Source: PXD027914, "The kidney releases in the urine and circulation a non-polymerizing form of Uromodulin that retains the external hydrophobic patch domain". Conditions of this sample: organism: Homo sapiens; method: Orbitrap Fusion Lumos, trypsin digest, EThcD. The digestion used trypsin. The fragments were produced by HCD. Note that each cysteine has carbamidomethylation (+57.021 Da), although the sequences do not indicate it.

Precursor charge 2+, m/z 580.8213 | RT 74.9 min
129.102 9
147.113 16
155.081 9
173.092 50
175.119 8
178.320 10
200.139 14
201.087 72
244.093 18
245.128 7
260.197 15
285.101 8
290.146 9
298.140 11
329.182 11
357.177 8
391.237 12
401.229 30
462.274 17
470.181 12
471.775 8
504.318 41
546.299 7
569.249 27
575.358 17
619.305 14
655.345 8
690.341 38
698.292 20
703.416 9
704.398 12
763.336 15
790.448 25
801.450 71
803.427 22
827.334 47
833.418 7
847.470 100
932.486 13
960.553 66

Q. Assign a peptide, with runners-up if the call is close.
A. AELGSQLAMLK, probability 0.99

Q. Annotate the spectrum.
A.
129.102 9 y1-H2O+
147.113 16 y1+
155.081 9 none
173.092 50 a2+
175.119 8 none
178.320 10 none
200.139 14 none
201.087 72 b2+
244.093 18 none
245.128 7 none
260.197 15 y2+
285.101 8 none
290.146 9 none
298.140 11 none
329.182 11 int SQL
357.177 8 none
391.237 12 y3+
401.229 30 none
462.274 17 y4+
470.181 12 none
471.775 8 y9-H2O++
504.318 41 none
546.299 7 none
569.249 27 none
575.358 17 y5+
619.305 14 none
655.345 8 none
690.341 38 none
698.292 20 none
703.416 9 y6+
704.398 12 none
763.336 15 none
790.448 25 y7+
801.450 71 none
803.427 22 none
827.334 47 none
833.418 7 none
847.470 100 y8+
932.486 13 none
960.553 66 y9+